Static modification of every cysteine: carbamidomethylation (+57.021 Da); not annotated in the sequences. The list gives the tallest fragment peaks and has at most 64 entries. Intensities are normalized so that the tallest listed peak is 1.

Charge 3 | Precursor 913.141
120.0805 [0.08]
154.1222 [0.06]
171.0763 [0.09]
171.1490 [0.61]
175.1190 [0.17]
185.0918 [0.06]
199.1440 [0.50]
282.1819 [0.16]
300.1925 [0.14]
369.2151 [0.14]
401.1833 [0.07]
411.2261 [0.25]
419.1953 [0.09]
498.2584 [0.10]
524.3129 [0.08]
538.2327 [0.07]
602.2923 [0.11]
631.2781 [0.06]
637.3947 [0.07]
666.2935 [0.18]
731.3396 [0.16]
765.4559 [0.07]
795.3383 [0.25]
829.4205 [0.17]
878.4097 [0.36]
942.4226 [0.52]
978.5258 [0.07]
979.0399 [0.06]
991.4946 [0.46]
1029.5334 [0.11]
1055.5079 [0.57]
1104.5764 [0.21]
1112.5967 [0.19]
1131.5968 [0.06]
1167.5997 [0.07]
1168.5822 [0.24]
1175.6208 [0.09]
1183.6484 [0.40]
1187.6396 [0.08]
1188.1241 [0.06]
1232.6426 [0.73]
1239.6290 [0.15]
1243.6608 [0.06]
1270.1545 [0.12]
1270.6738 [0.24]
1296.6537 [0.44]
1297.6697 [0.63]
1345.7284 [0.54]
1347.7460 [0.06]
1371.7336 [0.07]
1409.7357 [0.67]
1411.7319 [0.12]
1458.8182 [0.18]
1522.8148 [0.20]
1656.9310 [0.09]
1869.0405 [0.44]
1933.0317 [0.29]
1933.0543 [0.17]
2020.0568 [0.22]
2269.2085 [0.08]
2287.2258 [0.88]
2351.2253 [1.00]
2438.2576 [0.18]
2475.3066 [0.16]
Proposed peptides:
* VVTSPSFSPDK[Butyryl]ILGAILFEQTM[Oxidation]DR - likely, 80%
Marked peaks: 120.08 imm(F) | 171.15 a2+ | 175.12 y1+ | 199.14 b2+ | 282.18 b3-H2O+ | 300.19 b3+ | 369.22 b4-H2O+ | 411.23 PDK[Butyryl] internal | 419.20 SPSF internal | 498.26 SPDK[Butyryl] internal | 524.31 PDK[Butyryl]I internal | 538.23 y4+ | 602.29 y5-CH4SO+ | 631.28 PSFSPD internal | 637.39 PDK[Butyryl]IL internal | 666.29 y5+ | 731.34 y6-CH4SO+ | 795.34 y6+ | 878.41 y7-CH4SO+ | 942.42 y7+ | 991.49 y8-CH4SO+ | 1055.51 y8+ | 1104.58 y9-CH4SO+ | 1167.60 y20-NH3++ | 1168.58 y9+ | 1175.62 y10-CH4SO+ | 1232.64 y11-CH4SO+ | 1239.63 y10+ | 1270.15 y22++ | 1296.65 y11+ | 1345.73 y12-CH4SO+ | 1409.74 y12+ | 1458.82 y13-CH4SO+ | 1522.81 y13+ | 1869.04 y16-CH4SO+ | 1933.03 y16+ | 2020.06 y17+ | 2287.23 y20-CH4SO+ | 2351.23 y20+ | 2438.26 y21+ | 2475.31 y22-CH4SO+

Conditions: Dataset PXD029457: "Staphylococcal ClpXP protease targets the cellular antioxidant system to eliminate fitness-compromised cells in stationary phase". This one is from Staphylococcus aureus. The digest was prepared with trypsin. The data come from Orbitrap Fusion Lumos.